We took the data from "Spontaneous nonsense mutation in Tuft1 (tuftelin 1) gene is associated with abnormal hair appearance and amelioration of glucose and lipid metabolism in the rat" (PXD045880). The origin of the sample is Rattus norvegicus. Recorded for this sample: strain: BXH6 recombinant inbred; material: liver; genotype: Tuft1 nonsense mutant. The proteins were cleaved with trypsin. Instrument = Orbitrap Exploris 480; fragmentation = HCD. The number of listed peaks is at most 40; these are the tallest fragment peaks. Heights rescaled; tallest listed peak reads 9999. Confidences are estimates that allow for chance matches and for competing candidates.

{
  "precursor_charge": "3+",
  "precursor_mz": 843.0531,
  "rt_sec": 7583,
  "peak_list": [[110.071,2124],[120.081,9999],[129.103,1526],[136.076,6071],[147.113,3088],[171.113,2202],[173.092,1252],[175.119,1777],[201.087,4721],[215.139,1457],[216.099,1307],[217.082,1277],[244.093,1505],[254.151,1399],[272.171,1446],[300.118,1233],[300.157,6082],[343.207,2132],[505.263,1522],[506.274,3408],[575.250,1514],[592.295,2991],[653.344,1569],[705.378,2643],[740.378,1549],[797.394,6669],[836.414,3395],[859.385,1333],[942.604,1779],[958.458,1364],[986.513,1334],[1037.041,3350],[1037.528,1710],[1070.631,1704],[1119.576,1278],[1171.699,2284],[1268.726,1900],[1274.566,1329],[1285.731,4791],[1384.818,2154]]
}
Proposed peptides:
- AETSDVANAVLDGADC(+45.99)IMLSGETAK, 0.90
Formula: C102H171N27O41S3 | Calculated mass: 2526.1288 Da | Cleavages seen: 8 of 24 | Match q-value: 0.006 | Protein's organism: Rattus norvegicus | Observed mass: 2526.137 Da | Stretches of unproven order: A1-E2, T3-A9, L11-I17, G21-A24
Fragment annotation:
mz,ion
147.113,y1
505.263,y5
592.295,y6
705.378,y7
836.414,y8
201.087,b2
859.385,b9
958.458,b10
129.103,y1-H2O
173.092,a2
244.093,internal DGA